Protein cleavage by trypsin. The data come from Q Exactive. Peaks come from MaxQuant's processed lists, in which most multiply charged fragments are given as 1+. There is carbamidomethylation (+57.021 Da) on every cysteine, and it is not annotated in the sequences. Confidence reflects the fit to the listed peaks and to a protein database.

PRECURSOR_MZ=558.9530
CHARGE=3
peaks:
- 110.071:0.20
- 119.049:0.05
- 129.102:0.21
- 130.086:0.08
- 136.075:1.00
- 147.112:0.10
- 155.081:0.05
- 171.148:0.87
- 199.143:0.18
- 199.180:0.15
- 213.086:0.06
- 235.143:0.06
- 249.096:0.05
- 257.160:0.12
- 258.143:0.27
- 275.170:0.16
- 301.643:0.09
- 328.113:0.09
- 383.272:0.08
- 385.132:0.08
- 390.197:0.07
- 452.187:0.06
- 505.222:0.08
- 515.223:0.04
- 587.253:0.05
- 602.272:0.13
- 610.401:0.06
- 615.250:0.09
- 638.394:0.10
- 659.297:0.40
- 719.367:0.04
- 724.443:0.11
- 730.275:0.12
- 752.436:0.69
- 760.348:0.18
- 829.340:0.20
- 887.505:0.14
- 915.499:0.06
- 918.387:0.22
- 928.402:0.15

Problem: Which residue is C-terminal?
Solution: Lysine, K.

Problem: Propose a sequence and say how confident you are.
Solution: {"IIRPSANYTGPDDQK": 0.99}

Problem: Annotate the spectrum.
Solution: 147.112 is y(1); 275.170 is y(2); 390.197 is y(3); 505.222 is y(4); 602.272 is y(5); 301.643 is y(5) 2+; 659.297 is y(6); 760.348 is y(7); 383.272 is b(3); 638.394 is b(6); 752.436 is b(7); 915.499 is b(8); 129.102 is y(1)-H2O; 130.086 is y(1)-NH3; 257.160 is y(2)-H2O; 258.143 is y(2)-NH3; 199.180 is a(2); 610.401 is a(6); 724.443 is a(7); 887.505 is a(8); 155.081 is internal-GP; 213.086 is internal-PD; 328.113 is internal-PDD; 385.132 is internal-GPDD; 136.075 is imm. Y

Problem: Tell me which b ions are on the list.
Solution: b3, b6, b7 and b8.

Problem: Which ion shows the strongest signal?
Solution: m/z: 136.075 | Ion: imm. Y | Description: the immonium ion of tyrosine

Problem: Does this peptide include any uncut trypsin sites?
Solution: It has none.

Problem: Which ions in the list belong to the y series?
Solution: y1, y2, y3, y4, y5, y6 and y7.